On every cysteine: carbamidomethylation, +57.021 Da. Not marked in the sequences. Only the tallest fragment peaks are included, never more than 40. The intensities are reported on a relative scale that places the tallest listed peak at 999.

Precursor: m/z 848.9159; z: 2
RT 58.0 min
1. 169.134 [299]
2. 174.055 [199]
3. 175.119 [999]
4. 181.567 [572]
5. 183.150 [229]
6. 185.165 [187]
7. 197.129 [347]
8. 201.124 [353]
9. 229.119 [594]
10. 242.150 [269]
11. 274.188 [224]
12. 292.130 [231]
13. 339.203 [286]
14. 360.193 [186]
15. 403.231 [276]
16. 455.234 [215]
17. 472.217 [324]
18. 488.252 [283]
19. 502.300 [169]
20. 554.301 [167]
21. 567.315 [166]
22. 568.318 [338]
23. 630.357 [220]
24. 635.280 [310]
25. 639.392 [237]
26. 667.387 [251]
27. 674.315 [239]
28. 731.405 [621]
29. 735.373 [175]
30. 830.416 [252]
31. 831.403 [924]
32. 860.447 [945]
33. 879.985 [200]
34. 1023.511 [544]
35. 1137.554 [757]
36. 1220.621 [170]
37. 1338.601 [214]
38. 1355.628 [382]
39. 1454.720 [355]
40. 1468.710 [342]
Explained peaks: 175.12 -> y(1)+, 860.45 -> y(7)+, 1137.55 -> y(9)+, 731.41 -> y(6)+, 229.12 -> b(2)+, 1023.51 -> y(8)+, 1355.63 -> y(10)+, 201.12 -> a(2)+, 1468.71 -> y(11)+, 403.23 -> y(3)+, 674.32 -> b(5)+, 274.19 -> y(2)+, 630.36 -> y(5)+, 1338.60 -> y(10)-NH3+, 502.30 -> y(4)+
Possible peptides:
#1 VELW[Dioxidation]NYETQVEVR (tentative)
#2 VEIW[Dioxidation]NYETQVEVR (tentative)
These differ only by I and L, which have the same mass.

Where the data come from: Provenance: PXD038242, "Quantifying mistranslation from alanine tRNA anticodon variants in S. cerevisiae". The sample derives from Saccharomyces cerevisiae. Recorded for this sample: material: cells; medium: medium lacking leucine and uracil. The proteins underwent trypsin digestion. Run on Orbitrap Eclipse, fragmented with HCD.